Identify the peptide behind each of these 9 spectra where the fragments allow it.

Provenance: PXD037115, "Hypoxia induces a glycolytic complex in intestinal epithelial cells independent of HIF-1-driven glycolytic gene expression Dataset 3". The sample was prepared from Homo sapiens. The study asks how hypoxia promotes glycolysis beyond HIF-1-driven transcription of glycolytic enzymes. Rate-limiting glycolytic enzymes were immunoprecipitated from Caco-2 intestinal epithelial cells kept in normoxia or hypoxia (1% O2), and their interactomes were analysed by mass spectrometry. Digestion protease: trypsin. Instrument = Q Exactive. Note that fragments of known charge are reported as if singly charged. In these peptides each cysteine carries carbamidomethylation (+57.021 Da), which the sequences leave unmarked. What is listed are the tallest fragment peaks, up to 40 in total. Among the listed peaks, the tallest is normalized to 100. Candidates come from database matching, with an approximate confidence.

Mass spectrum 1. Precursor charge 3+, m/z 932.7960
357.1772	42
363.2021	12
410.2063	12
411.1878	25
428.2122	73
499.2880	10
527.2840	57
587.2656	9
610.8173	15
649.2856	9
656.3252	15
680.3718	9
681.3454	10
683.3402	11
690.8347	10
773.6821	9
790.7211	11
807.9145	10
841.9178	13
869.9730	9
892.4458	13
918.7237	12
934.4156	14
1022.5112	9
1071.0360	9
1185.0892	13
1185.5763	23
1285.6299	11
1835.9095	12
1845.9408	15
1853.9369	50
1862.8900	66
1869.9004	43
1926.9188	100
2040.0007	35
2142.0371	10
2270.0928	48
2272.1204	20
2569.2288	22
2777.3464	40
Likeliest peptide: NLEAVETLGSTSTICSDKTGTLTQNR
Probability: 90%
Other candidates: none found
Precursor error: +1.9 ppm
Explained intensity: 60%
Neutral mass: 2795.366 Da
Order not fixed by the main ion series: N1-L2, S10-I14, S16-R26
Explained peaks:
y18	1926.9188
b4	428.2122
b5	527.2840
y21	2270.0928
y17	1869.9004
b3	357.1772
y19	2040.0007
b4-17	411.1878
b12-17	1185.5763
y24	2569.2288
b6	656.3252
y11(2+)	610.8173
y22(2+)	1185.0892
b4-18	410.2063
b13-18	1285.6299
y12(2+)	690.8347
a5	499.2880
y20(2+)	1071.0360

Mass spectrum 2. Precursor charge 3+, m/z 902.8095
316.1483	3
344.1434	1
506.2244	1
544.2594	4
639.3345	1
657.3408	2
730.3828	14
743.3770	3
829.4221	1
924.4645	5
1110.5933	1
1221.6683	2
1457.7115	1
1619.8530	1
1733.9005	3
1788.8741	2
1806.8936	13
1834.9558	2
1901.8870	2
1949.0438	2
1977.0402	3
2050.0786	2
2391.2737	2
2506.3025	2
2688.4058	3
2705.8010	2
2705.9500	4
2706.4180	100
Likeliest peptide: SLDLDISKTNVNGGAIALGHPLGGSGSR
Probability: 90%
Other candidates: none found
Precursor error: -1.1 ppm
Explained intensity: 84%
From protein: 3-ketoacyl-CoA thiolase, mitochondrial (ACAA2, P42765)
Location: 333-360
Neutral mass: 2705.407 Da
Order not fixed by the main ion series: S1-L2, L4-D5, S7-K8, V11-A15, I16-L18, G19-H20, P21-R28
Explained peaks:
prec	2706.4180
y8	730.3828
y10	924.4645
b5	544.2594
b3	316.1483
y19	1733.9005
b15(2+)	743.3770
b20	1977.0402
b6	657.3408
y25	2391.2737
y13	1221.6683
y22	2050.0786
y26	2506.3025
a20	1949.0438
y20	1834.9558
internal DLD	344.1434
y18	1619.8530
b6-18	639.3345

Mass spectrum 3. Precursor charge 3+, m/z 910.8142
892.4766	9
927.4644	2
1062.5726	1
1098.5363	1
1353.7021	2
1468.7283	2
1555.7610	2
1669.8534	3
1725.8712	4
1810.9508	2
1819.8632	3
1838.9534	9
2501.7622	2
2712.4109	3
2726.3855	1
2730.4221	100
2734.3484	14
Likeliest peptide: KVVDYTTAKEFADSLGIPFLETSAK
Probability: 90%
Other candidates: none found
Precursor error: +1.6 ppm
Explained intensity: 82%
From protein: Ras-related protein Rab-1A (RAB1A, P62820)
Location: 132-156
Neutral mass: 2729.421 Da
Order not fixed by the main ion series: K1-A12, P18-K25
Explained peaks:
prec	2730.4221
b17	1838.9534
y8	892.4766
b16	1725.8712
b13	1468.7283
b12	1353.7021
a17	1810.9508
b14	1555.7610
y10	1062.5726

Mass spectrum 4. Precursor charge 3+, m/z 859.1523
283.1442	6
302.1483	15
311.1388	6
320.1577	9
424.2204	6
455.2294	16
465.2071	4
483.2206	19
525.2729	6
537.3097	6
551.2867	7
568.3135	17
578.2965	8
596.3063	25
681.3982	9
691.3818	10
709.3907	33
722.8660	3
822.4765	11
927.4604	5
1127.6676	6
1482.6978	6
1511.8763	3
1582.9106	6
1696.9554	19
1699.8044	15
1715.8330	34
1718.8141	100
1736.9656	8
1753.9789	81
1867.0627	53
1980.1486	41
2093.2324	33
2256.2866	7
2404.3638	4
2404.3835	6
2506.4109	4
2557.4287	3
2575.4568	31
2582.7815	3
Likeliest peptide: ATFYLLIGNANAAKPDLDKVISLK
Probability: 90%
Other candidates: none found
Precursor error: -2.7 ppm
Explained intensity: 72%
From protein: Mitochondrial import receptor subunit TOM70 (TOMM70, O94826)
Location: 336-359
Neutral mass: 2574.435 Da
Order not fixed by the main ion series: A1-F3, N11-K14, P15-K24
Explained peaks:
y17	1753.9789
y18	1867.0627
y19	1980.1486
y20	2093.2324
b6	709.3907
prec	2575.4568
b5	596.3063
b4	483.2206
y16	1696.9554
a5	568.3135
a4	455.2294
b3-18	302.1483
b7	822.4765
b6-18	691.3818
a6	681.3982
b3	320.1577
y17-17	1736.9656
b5-18	578.2965
y21	2256.2866
y15	1582.9106
internal FY	311.1388
internal FYL	424.2204
internal FYLL	537.3097
internal TFYL	525.2729
internal FY-28	283.1442
y10	1127.6676
b4-18	465.2071
y14	1511.8763

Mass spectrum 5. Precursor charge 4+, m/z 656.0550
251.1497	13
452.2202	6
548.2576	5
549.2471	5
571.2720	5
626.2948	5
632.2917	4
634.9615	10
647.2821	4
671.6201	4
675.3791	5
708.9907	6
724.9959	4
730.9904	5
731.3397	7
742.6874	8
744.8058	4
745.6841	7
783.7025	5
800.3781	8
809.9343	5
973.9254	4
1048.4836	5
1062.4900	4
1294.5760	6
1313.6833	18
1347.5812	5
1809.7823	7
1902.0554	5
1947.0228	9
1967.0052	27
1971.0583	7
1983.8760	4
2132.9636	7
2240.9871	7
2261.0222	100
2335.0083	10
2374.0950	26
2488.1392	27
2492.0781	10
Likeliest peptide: LHPESKDDKHGSYEDAVHSGALND
Probability: 90%
Other candidates: none found
Precursor error: +4.5 ppm
Explained intensity: 43%
From protein: T-complex protein 1 subunit alpha (TCP1, P17987)
Location: 533-556
Neutral mass: 2620.191 Da
Order not fixed by the main ion series: L1-H2, P3-A16, V17-S19, G20-A21
Explained peaks:
b21	2261.0222
b23	2488.1392
b22	2374.0950
b2	251.1497
b19	2132.9636
b16	1809.7823

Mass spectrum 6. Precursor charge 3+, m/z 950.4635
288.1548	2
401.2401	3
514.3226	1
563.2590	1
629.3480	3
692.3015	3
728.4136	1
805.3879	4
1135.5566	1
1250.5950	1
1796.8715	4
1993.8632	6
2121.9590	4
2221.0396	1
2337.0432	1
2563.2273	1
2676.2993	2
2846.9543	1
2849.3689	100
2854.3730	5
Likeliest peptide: SSILLDVKPWDDETDMAKLEECVR
Probability: 90%
Other candidates: none found
Precursor error: +2.2 ppm
Explained intensity: 90%
From protein: Elongation factor 1-beta (EEF1B2, P24534)
Location: 140-163
Neutral mass: 2848.369 Da
Order not fixed by the main ion series: S1-I3, P9-T14, M16-K18, E21-R24
Explained peaks:
prec	2849.3689
y16	1993.8632
y17	2121.9590
y6	805.3879
y5	692.3015
b4	401.2401
b6	629.3480
b3	288.1548
b7	728.4136
y4	563.2590
y10	1250.5950
y18	2221.0396
y9	1135.5566
b5	514.3226

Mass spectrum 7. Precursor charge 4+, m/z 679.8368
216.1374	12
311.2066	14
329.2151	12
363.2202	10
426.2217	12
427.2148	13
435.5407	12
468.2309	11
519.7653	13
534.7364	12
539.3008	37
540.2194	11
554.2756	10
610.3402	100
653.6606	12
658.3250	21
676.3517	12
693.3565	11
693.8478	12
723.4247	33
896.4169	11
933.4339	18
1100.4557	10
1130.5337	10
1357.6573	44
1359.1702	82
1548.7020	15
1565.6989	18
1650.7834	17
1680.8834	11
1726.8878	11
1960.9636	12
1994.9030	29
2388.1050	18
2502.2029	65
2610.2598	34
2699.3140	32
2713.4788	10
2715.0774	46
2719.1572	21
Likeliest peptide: SKLDWESFKEEEGIGEELAIHNR
Probability: 90%
Other candidates: none found
Precursor error: +1.5 ppm
Explained intensity: 33%
From protein: Craniofacial development protein 1 (CFDP1, Q9UEE9)
Location: 244-266
Neutral mass: 2715.318 Da
Order not fixed by the main ion series: S1-K2, D4-G13, G15-E17, H21-R23
Explained peaks:
y5	610.3402
y4	539.3008
y6	723.4247
b13	1565.6989
y20	2388.1050
b13-17	1548.7020
b3-18	311.2066
y9(2+)	519.7653
b4-17	427.2148
b3	329.2151
y3	426.2217
b2	216.1374

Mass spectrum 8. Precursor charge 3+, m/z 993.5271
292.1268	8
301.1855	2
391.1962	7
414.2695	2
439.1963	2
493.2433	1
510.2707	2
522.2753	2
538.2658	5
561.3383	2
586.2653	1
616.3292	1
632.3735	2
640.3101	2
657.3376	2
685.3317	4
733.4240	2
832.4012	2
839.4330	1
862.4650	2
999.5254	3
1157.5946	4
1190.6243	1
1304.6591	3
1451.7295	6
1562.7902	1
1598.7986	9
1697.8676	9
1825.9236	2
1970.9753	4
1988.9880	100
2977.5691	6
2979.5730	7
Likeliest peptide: VAMFLTDSNNIKEVLLFPAMKPEDKK
Probability: 60%
Other candidates: none found
Neutral mass: 2977.559 Da
Explained peaks:
y9(2+)	522.2753
y5	616.3292
y10	1190.6243
b14	1562.7902

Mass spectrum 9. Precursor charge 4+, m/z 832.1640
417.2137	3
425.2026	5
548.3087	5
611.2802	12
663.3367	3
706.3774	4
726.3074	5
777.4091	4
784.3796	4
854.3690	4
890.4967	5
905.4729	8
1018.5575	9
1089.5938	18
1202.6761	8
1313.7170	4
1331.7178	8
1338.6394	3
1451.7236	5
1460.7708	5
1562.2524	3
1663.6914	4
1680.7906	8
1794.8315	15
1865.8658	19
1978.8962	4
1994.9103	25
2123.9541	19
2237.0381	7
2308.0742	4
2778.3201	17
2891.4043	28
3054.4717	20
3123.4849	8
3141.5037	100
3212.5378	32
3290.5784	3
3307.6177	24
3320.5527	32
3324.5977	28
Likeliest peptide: LASYLDKVQALEEANNDLENKIQDWYDK
Probability: 99%
Other candidates: none found
Precursor error: +3.6 ppm
Explained intensity: 78%
From protein: Keratin, type I cytoskeletal 9 (KRT9, P35527)
Location: 164-191
Neutral mass: 3324.627 Da
Order not fixed by the main ion series: K7-V8, N16-D17, E19-I22, Y26-K28
Explained peaks:
y26	3141.5037
y27	3212.5378
y24	2891.4043
y16	1994.9103
y25	3054.4717
y17	2123.9541
y15	1865.8658
b10	1089.5938
y23	2778.3201
y14	1794.8315
y4	611.2802
b9	1018.5575
b12	1331.7178
b11	1202.6761
y13	1680.7906
y26-18	3123.4849
y18	2237.0381
y11	1451.7236
b8	890.4967
y5	726.3074
b13	1460.7708
y3	425.2026
b5	548.3087
y19	2308.0742
y6	854.3690
b12-18	1313.7170
y10	1338.6394
y26-18(2+)	1562.2524
b6	663.3367
b4-18	417.2137